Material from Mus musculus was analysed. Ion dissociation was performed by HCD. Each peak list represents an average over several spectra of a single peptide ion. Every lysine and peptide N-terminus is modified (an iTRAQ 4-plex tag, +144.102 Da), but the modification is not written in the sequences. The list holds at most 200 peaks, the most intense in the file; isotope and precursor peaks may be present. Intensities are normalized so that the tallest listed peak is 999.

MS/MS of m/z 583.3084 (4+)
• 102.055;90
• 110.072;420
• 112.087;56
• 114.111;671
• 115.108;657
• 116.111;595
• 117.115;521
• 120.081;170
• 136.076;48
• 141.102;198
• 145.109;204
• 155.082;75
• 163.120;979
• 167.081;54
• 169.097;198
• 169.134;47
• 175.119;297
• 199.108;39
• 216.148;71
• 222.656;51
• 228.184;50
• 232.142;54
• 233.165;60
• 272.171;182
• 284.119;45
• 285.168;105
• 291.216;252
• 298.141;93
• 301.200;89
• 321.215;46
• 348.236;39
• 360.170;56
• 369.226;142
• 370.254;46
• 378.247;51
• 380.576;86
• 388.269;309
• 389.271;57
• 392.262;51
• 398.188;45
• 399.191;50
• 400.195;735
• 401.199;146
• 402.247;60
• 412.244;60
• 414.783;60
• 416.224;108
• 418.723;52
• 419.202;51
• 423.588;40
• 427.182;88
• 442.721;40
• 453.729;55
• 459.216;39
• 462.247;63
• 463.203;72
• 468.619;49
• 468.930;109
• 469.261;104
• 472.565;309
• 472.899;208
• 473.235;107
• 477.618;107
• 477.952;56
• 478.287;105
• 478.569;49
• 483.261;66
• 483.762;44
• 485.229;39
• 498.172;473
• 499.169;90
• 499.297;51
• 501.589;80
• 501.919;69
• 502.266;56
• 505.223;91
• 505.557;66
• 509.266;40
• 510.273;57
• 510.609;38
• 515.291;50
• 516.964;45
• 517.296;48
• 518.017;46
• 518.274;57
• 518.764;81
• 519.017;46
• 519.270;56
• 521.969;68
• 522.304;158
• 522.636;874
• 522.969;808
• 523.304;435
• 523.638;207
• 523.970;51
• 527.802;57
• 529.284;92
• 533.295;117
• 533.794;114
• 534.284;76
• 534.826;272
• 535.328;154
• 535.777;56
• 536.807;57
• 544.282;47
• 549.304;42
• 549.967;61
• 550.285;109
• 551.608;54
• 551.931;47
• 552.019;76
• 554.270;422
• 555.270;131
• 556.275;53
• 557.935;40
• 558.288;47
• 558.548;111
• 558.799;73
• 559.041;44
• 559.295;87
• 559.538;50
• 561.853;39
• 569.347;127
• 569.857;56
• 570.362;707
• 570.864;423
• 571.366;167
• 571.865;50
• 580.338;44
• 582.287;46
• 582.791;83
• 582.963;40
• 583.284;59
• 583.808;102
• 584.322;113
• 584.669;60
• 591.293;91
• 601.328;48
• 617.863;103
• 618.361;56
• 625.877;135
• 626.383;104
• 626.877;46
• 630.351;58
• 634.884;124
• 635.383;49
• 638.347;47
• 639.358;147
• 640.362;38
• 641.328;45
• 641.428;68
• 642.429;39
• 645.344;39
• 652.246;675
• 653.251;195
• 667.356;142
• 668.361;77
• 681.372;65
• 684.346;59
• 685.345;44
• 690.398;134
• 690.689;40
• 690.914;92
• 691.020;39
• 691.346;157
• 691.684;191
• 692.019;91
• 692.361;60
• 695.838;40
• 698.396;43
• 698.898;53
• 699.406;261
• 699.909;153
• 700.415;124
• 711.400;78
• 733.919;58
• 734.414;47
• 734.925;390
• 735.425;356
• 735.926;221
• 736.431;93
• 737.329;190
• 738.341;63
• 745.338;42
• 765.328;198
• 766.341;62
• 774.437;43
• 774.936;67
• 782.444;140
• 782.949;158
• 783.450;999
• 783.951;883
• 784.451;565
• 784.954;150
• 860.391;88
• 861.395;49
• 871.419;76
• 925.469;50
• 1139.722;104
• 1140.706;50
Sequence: AS(ph)DPGLPAEEPKEKPPR
Confidence: confident, 99%
Could also be: none
Modifications: phosphorylation on S2
Chemical formula: C91[13C]9H165N25[15N]3O33P
Calculated mass: 2329.2044 Da
Explained intensity: 60%
Bond coverage: 12 of 16
From protein: Multifunctional protein CAD (Cad, B2RQC6)
Residues: 1858-1874
Taxon: Mus musculus
Order not fixed by the main ion series: S2-D3, P4-G5, P11-E13
Annotated peaks: imm. E (102.06), imm. R-NH3 (112.09), reporter (114.11), reporter (115.11), reporter (116.11), reporter (117.12), int. PA-CO (141.10), cleaved tag (145.11), int. PG (155.08), int. PA (169.10), y1+ (175.12), b1+ (216.15), y2+ (272.17), b2-H3PO4+ (285.17), int. PAE (298.14), y4++ (321.22), y3+ (369.23), int. PK (370.25), y7+++ (380.58), b3-H3PO4+ (400.20), b3-H3PO4+ isotope (401.20), int. KE (402.25), y8+++ (423.59), int. PAEE (427.18), b3+ (498.17), b3+ isotope (499.17), int. EPK (499.30), y11+++ (522.64), y11+++ isotope (522.97), y11+++ 2nd isotope (523.30), y11+++ 3rd isotope (523.64), b5-H3PO4+ (554.27), b5-H3PO4+ isotope (555.27), b5-H3PO4+ 2nd isotope (556.28), y7-NH3++ (561.85), y7++ (570.36), y7++ isotope (570.86), y7++ 2nd isotope (571.37), y7++ 3rd isotope (571.87), y8-H2O++ (625.88), y8-H2O++ isotope (626.38), y8-H2O++ 2nd isotope (626.88), y8++ (634.88), y8++ isotope (635.38), y4+ (641.43), y4+ isotope (642.43), b5+ (652.25), b5+ isotope (653.25), b6-H3PO4+ (667.36), b6-H3PO4+ isotope (668.36), y9-H2O++ (690.40), y9++ (699.41), y9++ isotope (699.91), y9++ 2nd isotope (700.42), y10++ (734.93), y10++ isotope (735.43), y10++ 2nd isotope (735.93), y10++ 3rd isotope (736.43), a6+ (737.33), a6+ isotope (738.34), b6+ (765.33), b6+ isotope (766.34), y11-H2O++ (774.44), y11-NH3++ (774.94), y11++ (783.45), y11++ isotope (783.95), y11++ 2nd isotope (784.45), y11++ 3rd isotope (784.95), y7+ (1139.72)